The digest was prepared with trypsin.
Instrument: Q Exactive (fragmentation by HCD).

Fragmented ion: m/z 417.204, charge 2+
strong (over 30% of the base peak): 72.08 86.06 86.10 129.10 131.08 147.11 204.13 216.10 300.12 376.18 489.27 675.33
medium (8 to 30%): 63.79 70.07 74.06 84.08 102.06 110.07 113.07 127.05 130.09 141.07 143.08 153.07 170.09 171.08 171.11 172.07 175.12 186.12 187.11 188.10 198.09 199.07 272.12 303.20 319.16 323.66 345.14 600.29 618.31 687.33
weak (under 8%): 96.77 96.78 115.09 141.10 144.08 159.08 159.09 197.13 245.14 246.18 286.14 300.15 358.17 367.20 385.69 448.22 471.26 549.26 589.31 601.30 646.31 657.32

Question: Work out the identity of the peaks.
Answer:
- y1, 147.11
- y2, 204.13
- y3, 319.16
- y4, 376.18
- y5, 489.27
- y5++, 245.14
- y6, 618.31
- y7, 675.33
- b1, 159.08
- b2, 216.10
- b3, 345.14
- y1-H2O, 129.10
- y1-NH3, 130.09
- y2-H2O, 186.12
- y2-NH3, 187.11
- y4-H2O, 358.17
- y5-H2O, 471.26
- y6-H2O, 600.29
- y7-H2O, 657.32
- b2-H2O, 198.09
- a1, 131.08
- a2, 188.10
- internal IG, 171.11
- internal IGD, 286.14
- immonium T, 74.06
- immonium K-NH3, 84.08
- immonium L/I, 86.10
- immonium E, 102.06

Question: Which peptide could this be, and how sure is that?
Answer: [Carbamidomethyl]-TGEIGDGK - 90%